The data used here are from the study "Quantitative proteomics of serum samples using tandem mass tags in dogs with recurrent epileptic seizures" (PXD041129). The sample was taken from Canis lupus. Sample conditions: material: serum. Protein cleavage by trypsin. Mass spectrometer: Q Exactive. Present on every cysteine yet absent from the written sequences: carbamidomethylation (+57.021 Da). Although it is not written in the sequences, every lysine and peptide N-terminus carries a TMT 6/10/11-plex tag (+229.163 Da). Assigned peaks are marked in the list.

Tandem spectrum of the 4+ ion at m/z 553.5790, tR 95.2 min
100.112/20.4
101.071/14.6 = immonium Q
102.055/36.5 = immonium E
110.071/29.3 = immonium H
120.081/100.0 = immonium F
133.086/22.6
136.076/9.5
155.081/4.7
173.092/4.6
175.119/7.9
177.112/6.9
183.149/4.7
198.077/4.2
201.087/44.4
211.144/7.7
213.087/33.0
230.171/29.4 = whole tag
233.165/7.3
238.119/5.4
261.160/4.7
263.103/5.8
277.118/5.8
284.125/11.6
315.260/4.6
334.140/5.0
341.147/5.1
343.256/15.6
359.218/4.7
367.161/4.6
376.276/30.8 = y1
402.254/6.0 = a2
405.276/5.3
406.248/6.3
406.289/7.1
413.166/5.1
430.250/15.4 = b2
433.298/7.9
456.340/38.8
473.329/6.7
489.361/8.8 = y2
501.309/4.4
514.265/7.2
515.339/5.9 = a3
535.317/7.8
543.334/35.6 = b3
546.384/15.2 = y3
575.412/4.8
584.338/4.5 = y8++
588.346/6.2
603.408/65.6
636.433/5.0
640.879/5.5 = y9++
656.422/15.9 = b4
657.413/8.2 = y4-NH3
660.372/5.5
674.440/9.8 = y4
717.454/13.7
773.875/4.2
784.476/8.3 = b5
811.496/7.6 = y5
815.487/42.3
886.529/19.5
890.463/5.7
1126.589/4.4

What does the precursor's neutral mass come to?
From (m/z − 1.00728) × 4 we get 2210.287 Da.

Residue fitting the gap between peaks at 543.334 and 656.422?
Gap 113.088: leucine or isoleucine (L/I), residue mass 113.084.

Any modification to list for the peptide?
Modifications to report: none.

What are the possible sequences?
EALIQFLEQVHQGIK - 0.99